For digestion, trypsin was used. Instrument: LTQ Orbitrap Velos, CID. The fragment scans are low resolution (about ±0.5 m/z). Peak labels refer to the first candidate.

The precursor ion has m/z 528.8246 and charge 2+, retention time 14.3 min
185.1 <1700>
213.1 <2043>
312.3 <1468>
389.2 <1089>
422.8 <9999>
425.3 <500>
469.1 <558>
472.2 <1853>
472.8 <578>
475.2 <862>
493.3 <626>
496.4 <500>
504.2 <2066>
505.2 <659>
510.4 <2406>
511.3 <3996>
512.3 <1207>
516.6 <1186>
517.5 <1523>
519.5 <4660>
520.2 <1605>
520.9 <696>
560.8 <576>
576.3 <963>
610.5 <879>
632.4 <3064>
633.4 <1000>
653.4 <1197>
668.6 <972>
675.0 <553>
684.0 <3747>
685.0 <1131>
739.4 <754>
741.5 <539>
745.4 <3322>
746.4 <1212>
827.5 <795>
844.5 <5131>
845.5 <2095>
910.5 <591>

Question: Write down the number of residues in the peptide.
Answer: Peptide length = 9 residues.

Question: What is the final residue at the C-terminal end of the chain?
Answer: Lysine (K)

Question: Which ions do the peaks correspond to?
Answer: a2 = 185.1 | b2 = 213.1 | b3 = 312.3 | y3 = 389.2 | y7++ = 422.8 | b4 = 425.3 | y8++ = 472.2 | y4 = 504.2 | y4 13C = 505.2 | p-H2O++ = 519.5 | y5 = 632.4 | y5 13C = 633.4 | b6 = 668.6 | y6 = 745.4 | y6 13C = 746.4 | y7-NH3 = 827.5 | y7 = 844.5 | y7 13C = 845.5 | b8 = 910.5

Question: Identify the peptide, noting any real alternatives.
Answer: IVVIKDNQK
P(correct): 99%

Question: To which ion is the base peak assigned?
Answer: The annotation at m/z 422.8 is y7++, which stands for the last 7 residues (VIKDNQK), charge 2+.